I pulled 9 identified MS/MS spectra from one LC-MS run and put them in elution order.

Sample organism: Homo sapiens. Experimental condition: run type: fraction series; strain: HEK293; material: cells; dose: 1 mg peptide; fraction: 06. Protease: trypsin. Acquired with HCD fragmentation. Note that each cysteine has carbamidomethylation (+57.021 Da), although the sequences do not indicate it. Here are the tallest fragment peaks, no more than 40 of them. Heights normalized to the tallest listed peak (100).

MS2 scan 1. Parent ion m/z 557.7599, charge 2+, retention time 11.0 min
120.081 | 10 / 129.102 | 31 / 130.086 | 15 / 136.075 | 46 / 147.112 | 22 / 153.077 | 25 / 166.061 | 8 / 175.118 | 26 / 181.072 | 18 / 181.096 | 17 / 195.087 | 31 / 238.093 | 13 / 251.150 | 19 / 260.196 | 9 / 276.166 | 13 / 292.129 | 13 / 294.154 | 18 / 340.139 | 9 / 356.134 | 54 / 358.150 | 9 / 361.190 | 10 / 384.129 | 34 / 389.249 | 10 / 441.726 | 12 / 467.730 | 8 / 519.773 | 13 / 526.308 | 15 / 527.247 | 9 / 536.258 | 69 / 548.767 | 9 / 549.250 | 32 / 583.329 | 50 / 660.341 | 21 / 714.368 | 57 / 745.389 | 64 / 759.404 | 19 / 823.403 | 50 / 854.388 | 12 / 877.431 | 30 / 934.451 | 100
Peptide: [Carbamyl]-HGYMGHLTR, probability 99%
Mods: carbamylation on the N-terminus; Backbone bonds with an ion: 8 of 8; Organism: Homo sapiens
Identified fragments: y1 at 175.118, y2 at 276.166, y3 at 389.249, y4 at 526.308, y5 at 583.329, y6 at 714.368, y7 at 877.431, y8 at 934.451, y8++ at 467.730, b1 at 181.072, b2 at 238.093, a1 at 153.077, prec-NH3++ at 549.250, internal GH at 195.087, internal HL at 251.150, Imm-Y at 136.075

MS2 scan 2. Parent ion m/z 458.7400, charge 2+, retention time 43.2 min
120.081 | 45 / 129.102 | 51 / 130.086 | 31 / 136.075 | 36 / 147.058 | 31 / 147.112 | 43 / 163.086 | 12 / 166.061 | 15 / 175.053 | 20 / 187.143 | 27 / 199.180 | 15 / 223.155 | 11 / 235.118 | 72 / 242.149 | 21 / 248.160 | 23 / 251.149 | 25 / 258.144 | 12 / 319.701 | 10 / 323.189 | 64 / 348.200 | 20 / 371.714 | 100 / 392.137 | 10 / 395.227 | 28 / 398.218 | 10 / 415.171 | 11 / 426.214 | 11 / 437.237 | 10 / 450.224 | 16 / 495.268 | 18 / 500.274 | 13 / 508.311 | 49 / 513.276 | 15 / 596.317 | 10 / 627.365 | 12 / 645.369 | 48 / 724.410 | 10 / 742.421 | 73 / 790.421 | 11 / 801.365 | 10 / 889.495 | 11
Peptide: [Carbamyl]-MPHLFTK, probability 99%
Mods: carbamylation on the N-terminus; Backbone bonds with an ion: 6 of 6; Organism: Homo sapiens
Identified fragments: y1 at 147.112, y2 at 248.160, y3 at 395.227, y4 at 508.311, y5 at 645.369, y5++ at 323.189, y6 at 742.421, y6++ at 371.714, b1 at 175.053, y1-H2O at 129.102, y1-NH3 at 130.086, y5-H2O at 627.365, y6-H2O at 724.410, a1 at 147.058, prec-NH3++ at 450.224, internal HL-CO at 223.155, internal PH at 235.118, internal HL at 251.149, internal PHL at 348.200, internal HLF at 398.218, internal PHLF at 495.268, internal PHLFT at 596.317, Imm-F at 120.081

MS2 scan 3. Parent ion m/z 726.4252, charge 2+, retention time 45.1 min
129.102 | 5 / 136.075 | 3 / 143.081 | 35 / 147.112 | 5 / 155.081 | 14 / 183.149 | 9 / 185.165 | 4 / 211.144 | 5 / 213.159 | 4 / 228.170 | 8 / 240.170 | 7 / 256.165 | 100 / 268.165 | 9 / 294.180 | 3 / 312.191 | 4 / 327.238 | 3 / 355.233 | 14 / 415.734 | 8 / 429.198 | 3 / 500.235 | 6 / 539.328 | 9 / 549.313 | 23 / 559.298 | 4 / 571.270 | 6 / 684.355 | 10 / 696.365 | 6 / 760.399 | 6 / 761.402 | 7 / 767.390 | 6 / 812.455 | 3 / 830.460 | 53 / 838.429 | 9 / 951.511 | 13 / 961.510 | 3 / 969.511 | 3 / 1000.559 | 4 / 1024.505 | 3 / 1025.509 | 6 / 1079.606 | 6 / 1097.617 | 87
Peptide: [Carbamyl]-VLVPGIPGHHAAIK, probability 99%
Mods: carbamylation on the N-terminus; Backbone bonds with an ion: 7 of 13; Organism: Homo sapiens
Identified fragments: y1 at 147.112, y5 at 539.328, y8 at 830.460, y8++ at 415.734, y10 at 1000.559, y11 at 1097.617, y11++ at 549.313, b1 at 143.081, b2 at 256.165, b3 at 355.233, y1-H2O at 129.102, a2 at 228.170, a3 at 327.238, internal PG at 155.081, internal IP-CO at 183.149, internal LV-CO at 185.165, internal IP at 211.144, internal LV at 213.159, internal PGI at 268.165, internal PGHH at 429.198, internal PGHHA at 500.235, internal PGIPGH at 559.298, internal PGHHAA at 571.270

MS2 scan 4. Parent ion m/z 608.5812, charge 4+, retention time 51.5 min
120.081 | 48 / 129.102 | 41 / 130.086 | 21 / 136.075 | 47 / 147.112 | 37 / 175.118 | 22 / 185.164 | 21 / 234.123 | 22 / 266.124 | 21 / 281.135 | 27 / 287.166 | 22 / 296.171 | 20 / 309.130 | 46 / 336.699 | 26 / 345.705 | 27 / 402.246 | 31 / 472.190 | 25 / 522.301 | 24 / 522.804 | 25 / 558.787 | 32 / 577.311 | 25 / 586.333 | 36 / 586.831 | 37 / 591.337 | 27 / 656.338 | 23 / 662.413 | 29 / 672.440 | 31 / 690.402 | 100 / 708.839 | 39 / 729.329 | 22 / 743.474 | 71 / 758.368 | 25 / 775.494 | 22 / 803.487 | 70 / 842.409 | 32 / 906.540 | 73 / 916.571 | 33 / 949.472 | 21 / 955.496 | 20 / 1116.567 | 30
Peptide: RPHLSVILVGENPASHSYVLN[Deamidated]K, probability 90%
Mods: deamidation on N21; Backbone bonds with an ion: 7 of 21; Organism: Homo sapiens
Identified fragments: y1 at 147.112, y10 at 1116.567, y10++ at 558.787, y13++ at 708.839, y14++ at 758.368, b5 at 591.337, b5++ at 296.171, b6 at 690.402, b6++ at 345.705, b7 at 803.487, b7++ at 402.246, b8 at 916.571, y1-H2O at 129.102, y1-NH3 at 130.086, y18-H2O++ at 955.496, b5-H2O++ at 287.166, b6-H2O++ at 336.699, a7 at 775.494, Imm-Y at 136.075

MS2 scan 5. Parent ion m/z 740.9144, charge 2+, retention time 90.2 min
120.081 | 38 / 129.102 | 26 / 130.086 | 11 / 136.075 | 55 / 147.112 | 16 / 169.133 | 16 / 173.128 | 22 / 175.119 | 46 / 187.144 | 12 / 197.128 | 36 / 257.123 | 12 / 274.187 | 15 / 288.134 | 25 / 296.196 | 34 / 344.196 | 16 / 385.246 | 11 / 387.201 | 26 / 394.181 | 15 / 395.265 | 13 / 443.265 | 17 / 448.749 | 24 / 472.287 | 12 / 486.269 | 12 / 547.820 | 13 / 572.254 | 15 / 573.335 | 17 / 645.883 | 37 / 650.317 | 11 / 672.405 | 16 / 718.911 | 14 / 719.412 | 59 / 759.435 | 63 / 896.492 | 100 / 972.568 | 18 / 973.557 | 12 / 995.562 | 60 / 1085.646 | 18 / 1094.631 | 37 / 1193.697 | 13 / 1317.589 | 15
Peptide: [Carbamyl]-FPVVVHSVTPSLR, probability 99%
Mods: carbamylation on the N-terminus; Backbone bonds with an ion: 10 of 12; Organism: Homo sapiens
Identified fragments: y1 at 175.119, y4 at 472.287, y5 at 573.335, y6 at 672.405, y7 at 759.435, y8 at 896.492, y8++ at 448.749, y9 at 995.562, y10 at 1094.631, y10++ at 547.820, y11 at 1193.697, y12++ at 645.883, b2 at 288.134, b3 at 387.201, b4 at 486.269, internal PV-CO at 169.133, internal PV at 197.128, internal PVV at 296.196, internal PVVV at 395.265, Imm-F at 120.081

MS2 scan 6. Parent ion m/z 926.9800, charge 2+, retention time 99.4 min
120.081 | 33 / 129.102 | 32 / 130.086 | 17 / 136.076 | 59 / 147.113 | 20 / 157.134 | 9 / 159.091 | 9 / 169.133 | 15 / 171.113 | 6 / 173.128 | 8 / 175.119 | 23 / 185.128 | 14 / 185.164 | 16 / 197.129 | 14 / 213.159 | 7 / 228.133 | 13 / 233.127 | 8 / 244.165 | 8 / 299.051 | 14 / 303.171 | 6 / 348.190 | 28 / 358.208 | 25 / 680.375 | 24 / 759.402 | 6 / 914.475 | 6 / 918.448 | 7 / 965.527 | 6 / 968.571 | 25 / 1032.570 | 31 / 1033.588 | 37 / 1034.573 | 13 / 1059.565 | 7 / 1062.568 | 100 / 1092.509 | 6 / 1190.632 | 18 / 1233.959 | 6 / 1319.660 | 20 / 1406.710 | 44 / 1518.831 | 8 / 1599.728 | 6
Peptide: IAYVSQ[Deamidated]QPWVFSGTLR, probability 98%
Mods: deamidation on Q6; Backbone bonds with an ion: 9 of 15; Organism: Homo sapiens
Identified fragments: y1 at 175.119, y6 at 680.375, y8 at 965.527, y9 at 1062.568, y10 at 1190.632, y11 at 1319.660, y12 at 1406.710, b2 at 185.128, b3 at 348.190, a2 at 157.134, Imm-F at 120.081, Imm-Y at 136.076, Imm-W at 159.091

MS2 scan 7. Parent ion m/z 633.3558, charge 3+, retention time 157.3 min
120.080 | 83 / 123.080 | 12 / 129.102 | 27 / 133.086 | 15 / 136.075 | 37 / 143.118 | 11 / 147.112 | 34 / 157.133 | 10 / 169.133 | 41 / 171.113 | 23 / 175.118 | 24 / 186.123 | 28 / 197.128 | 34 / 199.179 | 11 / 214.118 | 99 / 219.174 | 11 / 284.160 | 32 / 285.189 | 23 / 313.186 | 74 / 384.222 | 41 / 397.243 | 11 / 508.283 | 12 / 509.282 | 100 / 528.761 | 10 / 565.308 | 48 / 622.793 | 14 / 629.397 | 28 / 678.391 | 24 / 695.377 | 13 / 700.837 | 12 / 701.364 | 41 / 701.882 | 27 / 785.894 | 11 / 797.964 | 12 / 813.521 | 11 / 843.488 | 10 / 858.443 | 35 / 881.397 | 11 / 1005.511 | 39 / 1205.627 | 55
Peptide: [Carbamyl]-GLVAIPVSIFYSVPHQK, probability 99%
Mods: carbamylation on the N-terminus; Backbone bonds with an ion: 9 of 16; Organism: Homo sapiens
Identified fragments: y1 at 147.112, y4 at 509.282, y6 at 695.377, y7 at 858.443, y8 at 1005.511, y10 at 1205.627, b2 at 214.118, b3 at 313.186, b4 at 384.222, y1-H2O at 129.102, a2 at 186.123, a3 at 285.189, internal VA-CO at 143.118, internal PV-CO at 169.133, internal VA at 171.113, internal PV at 197.128, internal PVS at 284.160, internal IPVS at 397.243, Imm-F at 120.080, Imm-Y at 136.075

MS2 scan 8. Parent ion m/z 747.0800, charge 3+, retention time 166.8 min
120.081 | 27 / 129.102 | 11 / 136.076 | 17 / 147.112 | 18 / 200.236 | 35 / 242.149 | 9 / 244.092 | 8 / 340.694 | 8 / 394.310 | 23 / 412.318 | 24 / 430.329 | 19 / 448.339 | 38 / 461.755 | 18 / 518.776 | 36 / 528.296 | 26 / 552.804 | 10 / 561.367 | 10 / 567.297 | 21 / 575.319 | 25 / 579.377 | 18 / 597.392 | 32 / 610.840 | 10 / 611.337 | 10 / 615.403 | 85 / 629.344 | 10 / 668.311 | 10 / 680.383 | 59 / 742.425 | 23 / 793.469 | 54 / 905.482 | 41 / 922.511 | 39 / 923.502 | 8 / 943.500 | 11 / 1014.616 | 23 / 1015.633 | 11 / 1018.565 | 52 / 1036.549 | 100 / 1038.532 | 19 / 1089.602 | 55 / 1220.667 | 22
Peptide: RPNQALLENIALYLTHMLK isolated at M+1, probability 90%
Mods: none; Backbone bonds with an ion: 12 of 18; Organism: Homo sapiens
Identified fragments: y1 at 147.112, y4 at 528.296, y5 at 629.344, y6 at 742.425, y7 at 905.482, y8 at 1018.565, y9 at 1089.602, b5 at 567.297, b6 at 680.383, b6++ at 340.694, b7 at 793.469, b8 at 922.511, b8++ at 461.755, b9 at 1036.549, b9++ at 518.776, b10++ at 575.319, b11 at 1220.667, b11++ at 610.840, y1-H2O at 129.102, y5-H2O at 611.337, internal EN at 244.092, Imm-Y at 136.076

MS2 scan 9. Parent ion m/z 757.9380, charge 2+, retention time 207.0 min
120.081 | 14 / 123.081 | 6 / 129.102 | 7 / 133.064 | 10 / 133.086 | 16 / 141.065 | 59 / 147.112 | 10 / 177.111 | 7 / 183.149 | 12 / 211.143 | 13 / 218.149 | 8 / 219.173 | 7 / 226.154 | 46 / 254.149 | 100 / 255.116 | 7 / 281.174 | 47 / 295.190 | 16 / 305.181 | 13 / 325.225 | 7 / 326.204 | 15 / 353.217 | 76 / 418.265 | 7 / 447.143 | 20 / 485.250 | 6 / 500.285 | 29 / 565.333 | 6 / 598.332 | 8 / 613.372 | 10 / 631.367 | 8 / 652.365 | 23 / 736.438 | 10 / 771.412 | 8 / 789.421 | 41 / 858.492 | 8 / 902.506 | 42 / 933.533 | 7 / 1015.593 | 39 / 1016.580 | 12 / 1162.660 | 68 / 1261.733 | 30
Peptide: [Carbamyl]-PIVFIIHSFLSAK, probability 99%
Mods: carbamylation on the N-terminus; Backbone bonds with an ion: 12 of 12; Organism: Homo sapiens
Identified fragments: y1 at 147.112, y2 at 218.149, y3 at 305.181, y4 at 418.265, y5 at 565.333, y6 at 652.365, y7 at 789.421, y8 at 902.506, y9 at 1015.593, y10 at 1162.660, y11 at 1261.733, y11++ at 631.367, b1 at 141.065, b2 at 254.149, b3 at 353.217, b4 at 500.285, b5 at 613.372, y1-H2O at 129.102, y7-H2O at 771.412, a2 at 226.154, a3 at 325.225, internal IHSF at 485.250, Imm-F at 120.081